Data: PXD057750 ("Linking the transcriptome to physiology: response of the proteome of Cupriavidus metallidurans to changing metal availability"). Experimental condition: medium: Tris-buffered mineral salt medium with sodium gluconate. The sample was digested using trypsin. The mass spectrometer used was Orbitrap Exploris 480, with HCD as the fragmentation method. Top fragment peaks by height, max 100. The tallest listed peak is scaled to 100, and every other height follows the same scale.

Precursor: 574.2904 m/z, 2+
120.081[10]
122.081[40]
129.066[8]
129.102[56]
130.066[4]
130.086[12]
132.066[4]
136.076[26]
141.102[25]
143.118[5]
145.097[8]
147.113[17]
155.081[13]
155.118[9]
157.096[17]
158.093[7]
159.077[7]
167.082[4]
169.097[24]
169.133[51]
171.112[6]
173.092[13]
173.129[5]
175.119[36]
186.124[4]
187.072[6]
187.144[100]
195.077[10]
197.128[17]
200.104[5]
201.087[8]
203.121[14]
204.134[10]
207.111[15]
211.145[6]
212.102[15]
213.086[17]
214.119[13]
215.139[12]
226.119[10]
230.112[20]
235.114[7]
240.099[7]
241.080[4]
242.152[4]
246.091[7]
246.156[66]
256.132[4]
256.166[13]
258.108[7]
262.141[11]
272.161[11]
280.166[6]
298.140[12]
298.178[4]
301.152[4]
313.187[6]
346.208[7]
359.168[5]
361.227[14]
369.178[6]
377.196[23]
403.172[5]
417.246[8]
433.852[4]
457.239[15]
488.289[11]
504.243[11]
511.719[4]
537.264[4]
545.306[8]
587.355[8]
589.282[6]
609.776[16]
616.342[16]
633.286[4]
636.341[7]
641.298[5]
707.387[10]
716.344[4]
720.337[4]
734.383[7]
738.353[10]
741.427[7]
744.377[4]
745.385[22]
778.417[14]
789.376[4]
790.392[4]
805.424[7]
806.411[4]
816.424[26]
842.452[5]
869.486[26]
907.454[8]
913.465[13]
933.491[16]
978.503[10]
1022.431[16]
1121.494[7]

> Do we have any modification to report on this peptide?
Yes. Present: deamidation on N9.

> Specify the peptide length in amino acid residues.
A total of 11 residues.

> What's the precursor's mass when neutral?
The expression (m/z − 1.00728) × 2 evaluates to 1146.566 Da.

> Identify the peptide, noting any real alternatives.
YAPAEAAIN(deam)AR (98%)

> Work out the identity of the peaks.
175.119: y1, 246.156: y2, 545.306: y5, 616.342: y6, 745.385: y7, 816.424: y8, 913.465: y9, 457.239: y9++, 158.093: y1-NH3, 207.111: a2, 136.076: immonium Y

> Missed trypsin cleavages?
Count: 0.

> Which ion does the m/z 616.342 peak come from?
The m/z 616.342 peak is y6, meaning the last 6 residues (AAINAR), charge 1+.

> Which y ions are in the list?
y1, y2, y5, y6, y7, y8 and y9.

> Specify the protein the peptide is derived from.
ABC-type branched-chain amino acid transport systems, livK-like periplasmic component (Rmet_3976, Q1LG82), residues 85 to 95.